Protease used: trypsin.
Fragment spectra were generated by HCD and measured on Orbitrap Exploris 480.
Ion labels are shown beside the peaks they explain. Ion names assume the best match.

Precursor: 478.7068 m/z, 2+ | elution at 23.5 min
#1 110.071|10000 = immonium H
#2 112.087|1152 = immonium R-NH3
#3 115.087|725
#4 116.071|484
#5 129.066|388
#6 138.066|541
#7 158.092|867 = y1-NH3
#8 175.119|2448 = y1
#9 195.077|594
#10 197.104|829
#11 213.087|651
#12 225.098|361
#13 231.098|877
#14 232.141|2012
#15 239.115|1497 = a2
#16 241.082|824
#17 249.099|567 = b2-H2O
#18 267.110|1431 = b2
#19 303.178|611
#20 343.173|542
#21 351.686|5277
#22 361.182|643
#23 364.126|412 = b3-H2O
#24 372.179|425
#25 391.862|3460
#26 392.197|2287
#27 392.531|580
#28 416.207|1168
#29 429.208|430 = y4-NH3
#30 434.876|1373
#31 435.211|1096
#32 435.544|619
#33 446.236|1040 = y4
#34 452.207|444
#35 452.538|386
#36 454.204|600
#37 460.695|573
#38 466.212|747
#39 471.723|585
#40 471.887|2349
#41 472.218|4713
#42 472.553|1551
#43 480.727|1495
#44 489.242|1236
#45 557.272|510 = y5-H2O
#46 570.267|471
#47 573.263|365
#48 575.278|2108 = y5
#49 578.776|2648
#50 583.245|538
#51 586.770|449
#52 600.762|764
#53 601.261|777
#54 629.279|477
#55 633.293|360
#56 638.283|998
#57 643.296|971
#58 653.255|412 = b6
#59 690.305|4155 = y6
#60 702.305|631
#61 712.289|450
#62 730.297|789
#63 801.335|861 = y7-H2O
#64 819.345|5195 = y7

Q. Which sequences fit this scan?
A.
* HEDEAAER | very high

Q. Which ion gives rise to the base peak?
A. m/z 110.071 is identified as immonium H, representing the immonium ion of histidine.

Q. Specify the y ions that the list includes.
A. y1, y4, y5, y6 and y7.

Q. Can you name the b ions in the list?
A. b2 and b6.

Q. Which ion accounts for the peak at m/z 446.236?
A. m/z 446.236 is assigned as y4, that is, the last 4 residues (AAER), charge 1+.